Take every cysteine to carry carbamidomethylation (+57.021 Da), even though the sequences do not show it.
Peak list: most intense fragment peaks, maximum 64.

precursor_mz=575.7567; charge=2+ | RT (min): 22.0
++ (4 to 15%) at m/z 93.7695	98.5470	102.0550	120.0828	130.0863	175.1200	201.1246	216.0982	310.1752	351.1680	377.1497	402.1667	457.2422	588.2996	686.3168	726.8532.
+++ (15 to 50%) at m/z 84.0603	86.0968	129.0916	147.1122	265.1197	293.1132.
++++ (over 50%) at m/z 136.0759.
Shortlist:
- YETANDFYK (0.99)
Modified residues: none | Molecular formula: C53H71N11O18 | Theoretical neutral mass: 1149.4979 Da | Error: +0.9 ppm | Explained intensity: 64% | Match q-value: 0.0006 | Source protein: Phosphoenolpyruvate carboxylase (ppc, Q04KL8) | Measured neutral mass: 1149.499 Da | Order not shown by the fragments: Y1-E2, T3-A4, N5-D6
Peak labels:
m/z 147.11: y1
m/z 310.18: y2
m/z 457.24: y3
m/z 686.32: y5
m/z 293.11: b2
m/z 130.09: y1-NH3
m/z 265.12: a2
m/z 102.06: imm E
m/z 120.08: imm F
m/z 136.08: imm Y

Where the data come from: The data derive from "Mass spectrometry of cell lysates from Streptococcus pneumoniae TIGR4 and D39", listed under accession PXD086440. Species listed for the study: Streptococcus pneumoniae TIGR4 and Streptococcus pneumoniae D39. The sample: strain: TIGR4; genotype: wild type; material: cell lysate; extract: size-exclusion fractions 4-5, >10 kDa, SDS-PAGE band. Proteins were digested with trypsin. Acquired on Q Exactive HF.